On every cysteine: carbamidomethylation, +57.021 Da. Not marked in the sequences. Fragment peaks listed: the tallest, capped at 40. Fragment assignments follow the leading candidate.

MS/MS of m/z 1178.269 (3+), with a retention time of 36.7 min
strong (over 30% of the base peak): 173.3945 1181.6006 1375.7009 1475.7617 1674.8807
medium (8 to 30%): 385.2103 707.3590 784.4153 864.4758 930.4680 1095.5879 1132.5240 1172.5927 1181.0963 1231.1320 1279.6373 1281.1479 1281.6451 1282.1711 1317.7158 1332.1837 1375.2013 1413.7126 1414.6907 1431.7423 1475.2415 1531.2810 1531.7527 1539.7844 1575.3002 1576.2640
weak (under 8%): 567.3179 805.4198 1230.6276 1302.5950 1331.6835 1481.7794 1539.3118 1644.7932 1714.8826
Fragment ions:
ion	m/z
y15^2+	864.48
y22^2+	1181.10
y23^2+ +V	1230.63
y24^2+ +T	1281.15
y25^2+ +T	1331.68
y26^2+ +S	1375.20
y27^2+ +L	1431.74
y28^2+ +S	1475.24
b4	385.21
b8	784.42
b12	1172.59
y22^2+ M+1	1181.60
y23^2+ M+1	1231.13
y24^2+ M+1	1281.65
y25^2+ M+1	1332.18
y26^2+ M+1	1375.70
Top candidate: AELAAQSLSTTVGDEGGFAPNLHSHQEALELLVK [very likely, 90%]
Modifications: none
Formula: C154H246N42O53
Calculated monoisotopic mass: 3531.7845 Da
Intensity explained: 37%
Source protein: Enolase (eno, A0A0D8FVC8)
Species: Ferrimicrobium acidiphilum
Order not fixed by the main ion series: A1-A4, A5-Q6, G13-A19, P20-K34

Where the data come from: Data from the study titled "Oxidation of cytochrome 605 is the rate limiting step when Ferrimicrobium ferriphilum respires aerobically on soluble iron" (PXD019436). Taxonomy: Ferrimicrobium acidiphilum DSM 19497. Conditions of this sample: run type: fraction series; strain: DSM 19497; material: cells; fraction: basic reverse phase fraction 11. The digest was prepared with trypsin. The peptide ions were fragmented by HCD; the mass spectrometer was Orbitrap Fusion.